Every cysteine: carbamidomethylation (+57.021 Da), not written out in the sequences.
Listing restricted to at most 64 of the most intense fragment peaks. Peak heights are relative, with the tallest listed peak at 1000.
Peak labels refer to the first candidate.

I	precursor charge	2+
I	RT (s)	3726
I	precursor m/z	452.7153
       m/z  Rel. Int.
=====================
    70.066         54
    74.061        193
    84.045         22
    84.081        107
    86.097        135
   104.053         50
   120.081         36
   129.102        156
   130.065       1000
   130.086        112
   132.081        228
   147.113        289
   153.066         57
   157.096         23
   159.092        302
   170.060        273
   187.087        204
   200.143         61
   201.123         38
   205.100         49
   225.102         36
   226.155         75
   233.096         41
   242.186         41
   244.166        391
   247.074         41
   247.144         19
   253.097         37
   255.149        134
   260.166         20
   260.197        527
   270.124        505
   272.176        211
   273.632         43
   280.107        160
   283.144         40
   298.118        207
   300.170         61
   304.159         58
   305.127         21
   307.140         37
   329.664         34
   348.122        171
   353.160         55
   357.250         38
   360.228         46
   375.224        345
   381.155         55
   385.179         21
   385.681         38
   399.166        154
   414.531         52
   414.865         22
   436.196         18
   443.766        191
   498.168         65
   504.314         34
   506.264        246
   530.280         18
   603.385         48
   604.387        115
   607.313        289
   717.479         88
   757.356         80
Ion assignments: y2 260.197, a2 270.124, y3 375.224, W immonium 159.092, y1 147.113, y5 607.313, y4 506.264, b2 298.118, T immonium 74.061, int TMD 348.122, b2-H2O 280.107, y1-H2O 129.102, b3 399.166, L/I immonium 86.097, y1-NH3 130.086, K-NH3 immonium 84.081, y5²⁺ 304.159, b3-H2O 381.155, M immonium 104.053, int TM-CO 205.100, int TM 233.096, int MD 247.074, y2-H2O 242.186, a1 84.045
Interpretation: (-17.03)-QWTMDLK, probability 99%
Modified residues: cyclisation to pyroglutamate on the N-terminus; Mass error: +0.0 ppm; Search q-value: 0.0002; Species: Psylliodes chrysocephalus; Precursor neutral mass: 903.416 Da; Order not shown by the fragments: Q1-W2

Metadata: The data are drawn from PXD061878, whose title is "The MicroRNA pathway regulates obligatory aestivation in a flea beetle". The material is from Psylliodes chrysocephalus. Experimental condition: material: whole body, adult females (pool of 4). The proteins had been digested by trypsin. The fragmentation method was HCD, and the measurements were made on Q Exactive.